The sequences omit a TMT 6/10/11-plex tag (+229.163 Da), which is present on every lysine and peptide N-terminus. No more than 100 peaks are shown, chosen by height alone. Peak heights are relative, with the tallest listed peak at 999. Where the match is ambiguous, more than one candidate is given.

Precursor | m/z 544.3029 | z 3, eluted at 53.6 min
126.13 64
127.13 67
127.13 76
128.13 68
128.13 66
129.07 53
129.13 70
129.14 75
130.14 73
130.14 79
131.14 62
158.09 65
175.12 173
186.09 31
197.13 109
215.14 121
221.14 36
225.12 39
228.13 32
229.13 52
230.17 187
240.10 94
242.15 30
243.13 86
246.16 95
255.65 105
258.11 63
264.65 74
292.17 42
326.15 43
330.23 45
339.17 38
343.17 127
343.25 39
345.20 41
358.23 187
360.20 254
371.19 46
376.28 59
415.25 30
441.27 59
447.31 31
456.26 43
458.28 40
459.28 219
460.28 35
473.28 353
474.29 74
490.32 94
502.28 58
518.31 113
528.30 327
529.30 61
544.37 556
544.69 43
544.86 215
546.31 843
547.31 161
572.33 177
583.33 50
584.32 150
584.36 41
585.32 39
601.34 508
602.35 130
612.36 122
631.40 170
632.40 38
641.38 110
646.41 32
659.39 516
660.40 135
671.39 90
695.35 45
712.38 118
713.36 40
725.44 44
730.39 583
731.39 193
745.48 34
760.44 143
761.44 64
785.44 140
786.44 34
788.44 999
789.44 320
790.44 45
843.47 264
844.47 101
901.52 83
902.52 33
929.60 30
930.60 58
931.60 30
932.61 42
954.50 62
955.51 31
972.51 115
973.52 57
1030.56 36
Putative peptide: QTSIEIEQLNAR - confident, 99%
PTMs: only the fixed ones
Molecular formula: C66[13C]4H120N19[15N]O24
Theoretical neutral mass: 1629.8889 Da
Error: -1.2 ppm
Cleavages seen: 11 of 11
Protein match: Paramyosin, long form (Prm, P35415)
Residues: 518-529
Species: Drosophila melanogaster
Order taken from the database: none
Interpreted peaks:
126.13: reporter
127.13: reporter
127.13: reporter
128.13: reporter
128.13: reporter
129.13: reporter
129.14: reporter
130.14: reporter
130.14: reporter
131.14: reporter
158.09: y1-NH3
175.12: y1
186.09: int(NA)
215.14: int(IE-CO)
225.12: int(IE-H2O)
228.13: int(LN)
229.13: y2-NH3
230.17: cleaved tag
240.10: int(EQ-H2O)
242.15: int(QL)
243.13: int(IE)
246.16: y2
258.11: int(EQ)
330.23: a1
343.17: y3-NH3
358.23: b1
360.20: y3
371.19: int(IEQ)
441.27: b2-H2O
456.26: y4-NH3
459.28: b2
460.28: b2 isotope
473.28: y4
474.29: y4 isotope
518.31: a3
528.30: b3-H2O
529.30: b3-H2O isotope
546.31: b3
547.31: b3 isotope
584.32: y5-NH3
585.32: y5-NH3 isotope
601.34: y5
602.35: y5 isotope
631.40: a4
632.40: a4 isotope
641.38: b4-H2O
659.39: b4
660.40: b4 isotope
712.38: y6-H2O
713.36: y6-NH3
730.39: y6
731.39: y6 isotope
760.44: a5
761.44: a5 isotope
788.44: b5
789.44: b5 isotope
790.44: b5 2nd isotope
843.47: y7
844.47: y7 isotope
901.52: b6
902.52: b6 isotope
954.50: y8-H2O
955.51: y8-H2O isotope
972.51: y8
973.52: y8 isotope
1030.56: b7

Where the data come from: This sample is of Drosophila melanogaster origin. Sample details: run type: fraction series; strain: w1118; material: thorax (skeletal muscle), male; mixed conditions: age 1 week and 8 weeks; fraction: 9. Proteolysis was carried out with trypsin. These are HCD spectra acquired on Orbitrap Fusion.